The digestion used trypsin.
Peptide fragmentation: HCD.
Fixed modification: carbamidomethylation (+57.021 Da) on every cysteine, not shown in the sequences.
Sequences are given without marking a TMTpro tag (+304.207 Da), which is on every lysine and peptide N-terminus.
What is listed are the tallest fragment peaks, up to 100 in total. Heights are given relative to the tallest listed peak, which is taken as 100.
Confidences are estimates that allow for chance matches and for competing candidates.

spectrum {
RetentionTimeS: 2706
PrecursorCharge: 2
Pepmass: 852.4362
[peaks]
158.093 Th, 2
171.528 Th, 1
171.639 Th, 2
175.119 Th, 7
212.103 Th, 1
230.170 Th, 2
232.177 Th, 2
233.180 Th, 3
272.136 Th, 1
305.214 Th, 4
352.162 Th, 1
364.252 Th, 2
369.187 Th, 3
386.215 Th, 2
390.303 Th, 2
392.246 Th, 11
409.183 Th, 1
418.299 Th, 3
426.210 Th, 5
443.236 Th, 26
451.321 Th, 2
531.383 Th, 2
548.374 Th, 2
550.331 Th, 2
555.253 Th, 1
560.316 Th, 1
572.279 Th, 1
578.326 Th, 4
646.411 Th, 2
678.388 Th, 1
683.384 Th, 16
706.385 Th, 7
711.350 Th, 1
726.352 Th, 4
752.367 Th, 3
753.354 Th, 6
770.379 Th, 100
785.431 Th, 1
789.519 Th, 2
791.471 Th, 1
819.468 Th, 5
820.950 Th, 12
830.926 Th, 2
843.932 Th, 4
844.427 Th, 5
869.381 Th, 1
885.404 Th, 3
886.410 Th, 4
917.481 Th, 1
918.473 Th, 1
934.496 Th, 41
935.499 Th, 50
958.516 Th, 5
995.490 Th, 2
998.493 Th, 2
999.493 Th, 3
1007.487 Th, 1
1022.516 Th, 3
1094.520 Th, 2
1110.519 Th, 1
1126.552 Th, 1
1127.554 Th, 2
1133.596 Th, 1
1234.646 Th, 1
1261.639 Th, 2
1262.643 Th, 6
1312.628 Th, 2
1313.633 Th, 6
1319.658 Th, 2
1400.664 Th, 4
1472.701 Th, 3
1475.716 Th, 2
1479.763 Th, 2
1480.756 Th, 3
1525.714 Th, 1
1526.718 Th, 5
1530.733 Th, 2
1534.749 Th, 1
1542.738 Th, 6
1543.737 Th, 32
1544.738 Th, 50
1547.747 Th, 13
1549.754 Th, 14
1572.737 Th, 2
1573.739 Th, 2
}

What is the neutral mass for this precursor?
1702.858 Da. Working: subtract the proton mass 1.00728 from the m/z, then multiply by 2.

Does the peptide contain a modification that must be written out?
No reportable modification.

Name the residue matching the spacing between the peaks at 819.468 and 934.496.
A gap of 115.028 fits aspartate (D), residue mass 115.027.

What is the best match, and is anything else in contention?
{"SWQLDPTEGPNR": "99%"}

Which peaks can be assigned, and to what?
175.119 [y1]; 386.215 [y3]; 443.236 [y4]; 572.279 [y5]; 770.379 [y7]; 885.404 [y8]; 998.493 [y9]; 1126.552 [y10]; 1312.628 [y11]; 392.246 [b1]; 578.326 [b2]; 706.385 [b3]; 819.468 [b4]; 934.496 [b5]; 1261.639 [b8]; 158.093 [y1-NH3]; 272.136 [y2-NH3]; 369.187 [y3-NH3]; 426.210 [y4-NH3]; 555.253 [y5-NH3]; 752.367 [y7-H2O]; 753.354 [y7-NH3]; 560.316 [b2-H2O]; 364.252 [a1]; 550.331 [a2]; 678.388 [a3]; 791.471 [a4]; 843.932 [parent-NH3 2+]; 212.103 [internal PN]; 305.214 [tag ion]; 844.427 [parent-NH3 2+ isotope]

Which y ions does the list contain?
y1, y3, y4, y5, y7, y8, y9, y10 and y11.

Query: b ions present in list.
b1, b2, b3, b4, b5 and b8.

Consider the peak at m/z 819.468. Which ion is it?
m/z 819.468 corresponds to b4, i.e. the first 4 residues (SWQL), charge 1+.

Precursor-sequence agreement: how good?
The theoretical m/z is 852.4372, which gives an error of -1.2 ppm.